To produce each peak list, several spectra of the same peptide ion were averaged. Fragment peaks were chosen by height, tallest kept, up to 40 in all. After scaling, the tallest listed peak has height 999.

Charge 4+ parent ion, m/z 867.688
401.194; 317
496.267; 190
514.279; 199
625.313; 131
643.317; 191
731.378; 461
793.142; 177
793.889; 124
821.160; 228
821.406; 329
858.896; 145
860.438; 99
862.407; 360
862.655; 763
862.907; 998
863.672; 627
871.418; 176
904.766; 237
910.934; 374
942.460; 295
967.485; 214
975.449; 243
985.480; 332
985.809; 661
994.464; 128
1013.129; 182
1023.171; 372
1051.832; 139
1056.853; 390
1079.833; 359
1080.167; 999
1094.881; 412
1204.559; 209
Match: GELTLELTYKPFKEEDIEKEDTQGADVIEK
Est. probability: 60%
Other contenders: n/a
Peak identities: y7 = 731.378, y11 = 1204.559, y23³⁺ = 904.766, y24³⁺ = 942.460, y25³⁺ = 985.480, y26³⁺ = 1023.171, y27³⁺ = 1056.853, y28⁴⁺ = 821.160, b4 = 401.194, b5 = 514.279, b6 = 643.317, b5-H2O = 496.267, b6-H2O = 625.313, y28⁴⁺ 13C = 821.406, y25³⁺ 13C = 985.809

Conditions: Sampled organism(s): Zea mays. The technique used to fragment the peptides was CID.